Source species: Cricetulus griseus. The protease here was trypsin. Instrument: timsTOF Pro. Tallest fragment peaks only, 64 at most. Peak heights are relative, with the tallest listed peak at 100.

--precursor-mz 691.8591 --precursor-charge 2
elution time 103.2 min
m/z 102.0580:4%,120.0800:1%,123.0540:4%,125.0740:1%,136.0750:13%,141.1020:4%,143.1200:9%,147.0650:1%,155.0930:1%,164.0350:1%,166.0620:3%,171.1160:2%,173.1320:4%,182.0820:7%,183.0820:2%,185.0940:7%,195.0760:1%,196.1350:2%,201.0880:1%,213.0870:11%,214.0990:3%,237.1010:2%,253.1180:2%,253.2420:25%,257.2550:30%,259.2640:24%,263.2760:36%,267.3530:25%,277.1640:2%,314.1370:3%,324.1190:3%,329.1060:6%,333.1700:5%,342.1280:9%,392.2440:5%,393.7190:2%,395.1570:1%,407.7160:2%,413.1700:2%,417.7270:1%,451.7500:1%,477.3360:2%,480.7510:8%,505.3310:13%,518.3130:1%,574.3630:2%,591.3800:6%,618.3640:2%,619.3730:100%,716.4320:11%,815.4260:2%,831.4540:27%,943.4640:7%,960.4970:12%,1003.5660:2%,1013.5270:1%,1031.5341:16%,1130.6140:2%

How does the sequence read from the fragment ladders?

A neutral mass of 1381.704 Da follows from the precursor at m/z 691.8591 with charge 2+.

From a start of one proton (1.007), the b ions read from the N-terminal end:
b1 392.2440: +391.2367 = S with the terminal +304.21
b2 505.3310: +113.0870 = L/I
b3 619.3730: +114.0420 = N
b4 716.4320: +97.0590 = P
b5 831.4540: +115.0220 = D
b6 960.4970: +129.0430 = E
b7 1031.5341: +71.0371 = A
b8 1130.6140: +99.0799 = V
What is left from the last b ion to MH+ less water: 234.09 = tentatively A + Y, or F + S, or M(+15.99) + S, order unknown

What the steps support is [TMTpro]-SLNPDEAV[gap 234.09]; they leave the rest open. Any L could be I.

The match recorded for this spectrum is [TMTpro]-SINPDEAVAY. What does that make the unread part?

- AY: calculated 234.100, observed 234.09
Peptide mass: 1381.705 Da (calculated).

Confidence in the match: 0.99
Labelled peaks:
| m/z | ion |
|---|---|
| 136.0750 | immonium Y |
| 182.0820 | y1 |
| 185.0940 | internal PD-CO |
| 201.0880 | internal EA |
| 213.0870 | internal PD |
| 253.1180 | y2 |
| 324.1190 | internal PDE-H2O |
| 342.1280 | internal PDE |
| 392.2440 | b1 |
| 413.1700 | internal PDEA |
| 477.3360 | a2 |
| 505.3310 | b2 |
| 591.3800 | a3 |
| 619.3730 | b3 |
| 716.4320 | b4 |
| 831.4540 | b5 |
| 943.4640 | b6-NH3 |
| 960.4970 | b6 |
| 1013.5270 | b7-H2O |
| 1031.5341 | b7 |
| 1130.6140 | b8 |